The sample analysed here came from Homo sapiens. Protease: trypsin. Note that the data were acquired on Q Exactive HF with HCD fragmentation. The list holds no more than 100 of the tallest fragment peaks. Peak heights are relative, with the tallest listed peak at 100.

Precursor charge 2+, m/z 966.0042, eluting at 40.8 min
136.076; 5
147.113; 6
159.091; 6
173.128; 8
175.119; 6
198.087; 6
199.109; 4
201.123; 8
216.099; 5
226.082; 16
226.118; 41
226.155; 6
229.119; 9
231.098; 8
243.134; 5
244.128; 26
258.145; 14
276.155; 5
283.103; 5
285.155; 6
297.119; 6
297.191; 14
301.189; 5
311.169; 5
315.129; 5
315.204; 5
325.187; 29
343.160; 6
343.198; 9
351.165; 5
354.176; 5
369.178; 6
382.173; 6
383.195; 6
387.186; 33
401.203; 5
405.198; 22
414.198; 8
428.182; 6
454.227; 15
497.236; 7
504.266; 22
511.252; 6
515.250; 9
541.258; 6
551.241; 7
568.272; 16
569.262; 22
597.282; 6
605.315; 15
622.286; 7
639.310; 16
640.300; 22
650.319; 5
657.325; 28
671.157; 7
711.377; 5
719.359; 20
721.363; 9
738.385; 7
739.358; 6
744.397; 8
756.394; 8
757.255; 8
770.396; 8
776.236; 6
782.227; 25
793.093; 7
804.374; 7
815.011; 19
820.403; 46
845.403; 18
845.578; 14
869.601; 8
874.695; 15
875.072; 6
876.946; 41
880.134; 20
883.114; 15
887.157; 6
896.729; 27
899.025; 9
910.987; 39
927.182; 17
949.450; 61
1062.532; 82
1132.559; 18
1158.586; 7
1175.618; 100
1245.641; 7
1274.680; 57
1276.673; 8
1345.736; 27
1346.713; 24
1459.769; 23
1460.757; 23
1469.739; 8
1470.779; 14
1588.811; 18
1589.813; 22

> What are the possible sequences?
AATVENAVLLETNTVEEK [confident, 99%]

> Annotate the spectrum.
147.113: y1; 173.128: int TV-28; 198.087: int TN-18; 201.123: int TV; 216.099: int TN; 226.118: b3-18; 229.119: int VE; 231.098: int ET; 243.134: int LE; 244.128: b3; 258.145: y2-18; 276.155: y2; 285.155: int NAV; 297.119: int ENA-18; 315.129: int ENA; 315.204: a4; 325.187: b4-18; 343.160: int VEN; 343.198: b4; 387.186: y3-18; 401.203: int ATVE; 405.198: y3; 414.198: int VENA; 454.227: b5-18; 504.266: y4; 568.272: b6-18; 569.262: b6-17; 605.315: y5; 639.310: b7-18; 640.300: b7-17; 657.325: b7; 719.359: y6; 738.385: b8-18; 739.358: b8-17; 756.394: b8; 820.403: y7; 949.450: y8; 1062.532: y9; 1158.586: y10-17; 1175.618: y10; 1274.680: y11; 1345.736: y12; 1459.769: y13; 1588.811: y14; 1589.813: y14+i

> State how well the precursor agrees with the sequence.
Calculated m/z 966.0020 implies an error of +2.2 ppm.

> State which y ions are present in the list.
y1, y2, y3, y4, y5, y6, y7, y8, y9, y10, y11, y12, y13 and y14.

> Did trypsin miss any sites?
None present.